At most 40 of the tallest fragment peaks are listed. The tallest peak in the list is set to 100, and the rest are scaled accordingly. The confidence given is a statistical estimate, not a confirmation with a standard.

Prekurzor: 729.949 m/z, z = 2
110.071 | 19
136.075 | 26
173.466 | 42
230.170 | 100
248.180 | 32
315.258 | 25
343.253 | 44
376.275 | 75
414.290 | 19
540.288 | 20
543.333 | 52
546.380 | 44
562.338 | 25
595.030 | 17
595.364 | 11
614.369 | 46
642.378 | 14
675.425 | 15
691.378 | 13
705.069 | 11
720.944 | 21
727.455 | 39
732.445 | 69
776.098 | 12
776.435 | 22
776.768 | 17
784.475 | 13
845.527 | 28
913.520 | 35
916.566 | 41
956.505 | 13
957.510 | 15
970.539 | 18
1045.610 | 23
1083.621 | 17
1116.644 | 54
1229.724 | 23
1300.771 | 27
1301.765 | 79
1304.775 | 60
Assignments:
tag ion: 230.170
y1: 376.275
y5: 732.445
y9: 1116.644
b3: 543.333
b4: 614.369
y3: 546.380
b1: 343.253
y7: 916.566
b5: 727.455
b7: 913.520
y6: 845.527
a1: 315.258
y8: 1045.610
p-H2O++: 720.944
b2: 414.290
b8: 970.539
b9: 1083.621
y4: 675.425
b6: 784.475
Candidate: [TMT6plex]-LAEALGEGLK[TMT6plex], 99%
PTMs: a TMT 6/10/11-plex tag on the N-terminus and a TMT 6/10/11-plex tag on K10
Theoretical neutral mass: 1457.8859 Da
Share of listed intensity explained: 61%
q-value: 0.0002

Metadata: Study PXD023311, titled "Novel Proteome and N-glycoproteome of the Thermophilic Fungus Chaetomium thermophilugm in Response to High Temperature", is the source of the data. Biological source: Thermochaetoides thermophila. The sample: strain: CGMCC 3.17990; material: mycelium; medium: CCM medium; time: 3 days growth; temperature: 30, 50 and 55 °C mixed in one TMT set; fraction: 3. The proteins underwent trypsin digestion. Instrument and fragmentation method: Q Exactive Plus, HCD.